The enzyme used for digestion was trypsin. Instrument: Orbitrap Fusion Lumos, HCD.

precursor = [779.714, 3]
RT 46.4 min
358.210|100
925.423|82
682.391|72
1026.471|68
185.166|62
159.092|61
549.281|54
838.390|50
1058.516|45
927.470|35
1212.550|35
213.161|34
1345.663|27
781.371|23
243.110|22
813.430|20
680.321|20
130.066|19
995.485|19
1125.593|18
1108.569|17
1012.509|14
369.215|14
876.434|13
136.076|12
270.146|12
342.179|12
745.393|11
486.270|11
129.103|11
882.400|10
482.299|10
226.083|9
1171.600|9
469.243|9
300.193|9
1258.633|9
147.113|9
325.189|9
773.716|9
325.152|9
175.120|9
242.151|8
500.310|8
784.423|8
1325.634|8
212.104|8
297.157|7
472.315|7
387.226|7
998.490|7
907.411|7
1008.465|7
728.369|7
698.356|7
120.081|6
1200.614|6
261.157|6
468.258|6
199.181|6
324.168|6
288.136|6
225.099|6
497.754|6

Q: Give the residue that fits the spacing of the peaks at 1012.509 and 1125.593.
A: Difference 113.084, in line with leucine or isoleucine (L/I) (residue mass 113.084).

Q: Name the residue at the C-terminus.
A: Arginine, written R.

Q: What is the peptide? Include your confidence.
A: QNVADNKEIIWTSGTMPNYR (prob. 99%)

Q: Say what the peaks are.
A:
ion	m/z
y1	175.120
y4	549.281
y5	680.321
y6	781.371
y7	838.390
y8	925.423
y9	1026.471
y10	1212.550
y11	1325.634
y17(2+)	998.490
b2	243.110
b3	342.179
b9	1012.509
b10	1125.593
y8-18	907.411
y9-18	1008.465
b2-18	225.099
b2-17	226.083
b3-18	324.168
b3-17	325.152
b8-17	882.400
b9-17	995.485
b9-18(2+)	497.754
b10-17	1108.569
b12-17(2+)	698.356
p-18(3+)	773.716
PN internal	212.104
WT internal	288.136
Y immonium	136.076
W immonium	159.092
Likely also present: LVSSLMNMPVQPNK (2+, m/z 779.41): y1 147.113, b2 213.161, y2 261.157, b3 300.193, y3 358.210, b4 387.226, y4 486.270, b5 500.310, y6 682.391, b7 745.393, y7 813.430, b8 876.434, y8 927.470, y9 1058.516, y10 1171.600, b11 1200.614, y11 1258.633, y12 1345.663